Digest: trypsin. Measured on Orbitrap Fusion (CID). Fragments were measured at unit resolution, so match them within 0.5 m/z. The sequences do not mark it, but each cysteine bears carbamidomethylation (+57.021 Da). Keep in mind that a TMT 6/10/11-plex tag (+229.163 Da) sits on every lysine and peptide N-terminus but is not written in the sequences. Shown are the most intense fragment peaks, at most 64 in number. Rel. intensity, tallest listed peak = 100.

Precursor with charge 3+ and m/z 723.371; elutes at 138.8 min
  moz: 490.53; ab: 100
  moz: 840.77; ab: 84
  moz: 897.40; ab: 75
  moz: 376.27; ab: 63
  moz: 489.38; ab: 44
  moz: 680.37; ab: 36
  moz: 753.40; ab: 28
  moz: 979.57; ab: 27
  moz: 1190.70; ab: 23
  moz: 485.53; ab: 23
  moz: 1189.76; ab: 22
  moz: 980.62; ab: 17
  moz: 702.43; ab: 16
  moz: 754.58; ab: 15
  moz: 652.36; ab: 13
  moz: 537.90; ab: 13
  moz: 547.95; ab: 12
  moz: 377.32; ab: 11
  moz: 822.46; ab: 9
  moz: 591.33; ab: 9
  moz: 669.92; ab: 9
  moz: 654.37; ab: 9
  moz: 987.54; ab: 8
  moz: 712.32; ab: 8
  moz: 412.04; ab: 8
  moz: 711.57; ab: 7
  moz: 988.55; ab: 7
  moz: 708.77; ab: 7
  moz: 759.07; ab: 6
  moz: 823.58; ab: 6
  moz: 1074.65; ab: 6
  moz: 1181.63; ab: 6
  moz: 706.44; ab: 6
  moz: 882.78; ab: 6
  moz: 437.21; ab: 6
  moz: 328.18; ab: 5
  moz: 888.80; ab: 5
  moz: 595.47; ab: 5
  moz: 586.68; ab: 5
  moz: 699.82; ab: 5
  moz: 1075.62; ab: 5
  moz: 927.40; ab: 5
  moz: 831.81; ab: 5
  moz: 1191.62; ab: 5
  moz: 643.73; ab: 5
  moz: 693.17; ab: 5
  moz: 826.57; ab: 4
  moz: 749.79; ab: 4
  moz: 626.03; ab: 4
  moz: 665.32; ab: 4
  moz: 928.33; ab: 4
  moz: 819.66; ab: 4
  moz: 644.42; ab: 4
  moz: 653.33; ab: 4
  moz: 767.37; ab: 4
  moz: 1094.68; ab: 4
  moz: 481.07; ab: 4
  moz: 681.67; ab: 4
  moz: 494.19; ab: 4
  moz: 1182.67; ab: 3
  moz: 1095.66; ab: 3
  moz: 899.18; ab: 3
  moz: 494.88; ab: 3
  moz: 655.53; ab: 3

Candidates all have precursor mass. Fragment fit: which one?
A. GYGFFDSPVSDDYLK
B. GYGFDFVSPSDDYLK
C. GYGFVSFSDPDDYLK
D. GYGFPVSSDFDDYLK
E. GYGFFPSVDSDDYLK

Option C, GYGFVSFSDPDDYLK. Matches among the b and y ions: 8 for A, 8 for B, 20 for C, 7 for D and 8 for E.

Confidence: 99%
Peak annotations: y1+ 376.27, y1+ 13C 377.32, b7-H2O++ 485.53, y2+ 489.38, y6++ 490.53, b8++ 537.90, y7++ 547.95, y8++ 591.33, b9++ 595.47, y3+ 652.36, y3+ 13C 653.33, b4+ 654.37, b4+ 13C 655.53, b5+ 753.40, b5+ 13C 754.58, y4+ 767.37, b6-H2O+ or y12-H2O++ 822.46, b13++ 840.77, b14++ 897.40, y6+ 979.57, y6+ 13C 980.62, b7+ 987.54, b8+ 1074.65, b8+ 13C 1075.62, y7+ 1094.68, y7+ 13C 1095.66, y8+ 1181.63, y8+ 13C 1182.67